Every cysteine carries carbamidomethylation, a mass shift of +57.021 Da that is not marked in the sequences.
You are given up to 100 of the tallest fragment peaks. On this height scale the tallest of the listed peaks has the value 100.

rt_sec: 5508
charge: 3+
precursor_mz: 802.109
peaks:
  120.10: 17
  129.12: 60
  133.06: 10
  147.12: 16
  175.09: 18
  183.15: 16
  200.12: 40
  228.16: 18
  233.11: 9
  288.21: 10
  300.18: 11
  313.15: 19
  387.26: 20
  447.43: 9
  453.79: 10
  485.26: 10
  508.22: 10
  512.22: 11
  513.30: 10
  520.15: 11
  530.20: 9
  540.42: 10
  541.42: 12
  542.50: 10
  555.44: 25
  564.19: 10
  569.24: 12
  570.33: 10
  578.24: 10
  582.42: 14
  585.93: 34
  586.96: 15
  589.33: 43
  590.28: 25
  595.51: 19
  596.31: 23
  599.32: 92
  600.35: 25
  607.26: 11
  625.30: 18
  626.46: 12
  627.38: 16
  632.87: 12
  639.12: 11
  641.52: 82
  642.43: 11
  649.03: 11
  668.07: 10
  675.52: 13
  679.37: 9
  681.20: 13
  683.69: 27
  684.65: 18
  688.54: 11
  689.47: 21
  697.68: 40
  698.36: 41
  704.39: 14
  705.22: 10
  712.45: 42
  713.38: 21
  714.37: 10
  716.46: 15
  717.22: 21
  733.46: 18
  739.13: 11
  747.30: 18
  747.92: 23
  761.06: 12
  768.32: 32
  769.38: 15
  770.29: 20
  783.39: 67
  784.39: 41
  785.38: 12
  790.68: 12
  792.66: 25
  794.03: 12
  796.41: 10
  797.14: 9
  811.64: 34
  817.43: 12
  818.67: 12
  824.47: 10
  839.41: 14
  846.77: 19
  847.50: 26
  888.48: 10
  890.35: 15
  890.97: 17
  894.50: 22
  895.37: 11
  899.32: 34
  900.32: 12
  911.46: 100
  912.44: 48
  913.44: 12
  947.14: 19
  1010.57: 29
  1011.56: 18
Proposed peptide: AKAQLISGHSCQLVQALPDVIR
How sure: 99%
Modifications: only the fixed ones
Formula: C104H178N32O31S
Calculated monoisotopic mass: 2403.3056 Da
Matched intensity: 41%
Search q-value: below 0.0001
Protein match: SPOC domain-containing protein 1 (Spocd1, B1ASB6)
Residues whose order the peaks leave open: A1-K2, A3-L5, S7-G8, S10-Q12, A16-L17, P18-D19
Identified fragments: 911.46 -> y8, 599.32 -> y5, 641.52 -> b12²⁺, 783.39 -> y7, 912.44 -> y8 13C, 712.45 -> y6 or b7, 784.39 -> y7 13C, 698.36 -> b13²⁺, 200.12 -> b2, 811.64 -> b15²⁺, 1010.57 -> y9, 600.35 -> y5 13C, 894.50 -> y8-NH3 or b17-H2O²⁺, 387.26 -> y3, 947.14 -> y17²⁺, 313.15 -> b6²⁺, 625.30 -> b6, 1011.56 -> y9 13C, 175.09 -> y1, 890.35 -> y16²⁺, 818.67 -> y14²⁺, 512.22 -> b5, 888.48 -> b9-H2O, 485.26 -> y4-NH3, 288.21 -> y2, 453.79 -> b9²⁺

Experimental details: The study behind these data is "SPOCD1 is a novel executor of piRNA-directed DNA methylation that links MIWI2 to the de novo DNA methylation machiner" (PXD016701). The sample comes from Mus musculus. Experimental condition: material: foetal testis; time: embryonic day 16.5; genotype: Spocd1 HA-tagged (Spocd1HA/+); treatment: benzonase; extract: anti-HA immunoprecipitation. Protein cleavage by trypsin. The mass spectrometer used was Orbitrap Fusion Lumos, with HCD as the fragmentation method. Fragment masses are of low resolution, good to about 0.5 m/z.